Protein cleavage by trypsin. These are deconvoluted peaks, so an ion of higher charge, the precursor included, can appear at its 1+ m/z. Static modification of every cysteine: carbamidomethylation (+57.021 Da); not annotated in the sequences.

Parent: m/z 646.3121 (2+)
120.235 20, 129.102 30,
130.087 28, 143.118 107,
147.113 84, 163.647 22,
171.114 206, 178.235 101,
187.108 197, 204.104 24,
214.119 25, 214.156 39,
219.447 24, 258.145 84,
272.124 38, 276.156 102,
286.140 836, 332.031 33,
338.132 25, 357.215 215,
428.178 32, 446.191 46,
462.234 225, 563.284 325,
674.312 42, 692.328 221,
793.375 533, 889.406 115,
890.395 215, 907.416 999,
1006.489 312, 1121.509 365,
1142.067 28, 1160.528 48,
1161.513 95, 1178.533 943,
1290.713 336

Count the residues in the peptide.
It has 11 residues.

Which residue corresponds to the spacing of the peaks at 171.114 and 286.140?
The match is aspartate (D): gap 115.026, residue mass 115.027.

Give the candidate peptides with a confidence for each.
LGDVNTETWEK (99%)

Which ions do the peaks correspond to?
y7	907.416
y10	1178.533
b3	286.140
y6	793.375
y9	1121.509
y4	563.284
y8	1006.489
y3	462.234
y5	692.328
y7-NH3	890.395
b2	171.114
y7-H2O	889.406
a2	143.118
y2	276.156
y10-NH3	1161.513
y1	147.113
a3	258.145
y10-H2O	1160.528
int. NTET	446.191
y5-H2O	674.312
int. GDV	272.124
y1-H2O	129.102
y1-NH3	130.087
int. VN	214.119

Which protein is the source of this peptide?
Multiple epidermal growth factor-like domains protein 8 (LOC113506964, A0A7E5WZF8, Trichoplusia ni), residues 449 to 459.

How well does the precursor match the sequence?
The mass error is +0.3 ppm, as the calculated m/z is 646.3119.

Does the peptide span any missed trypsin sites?
Missed sites: 0.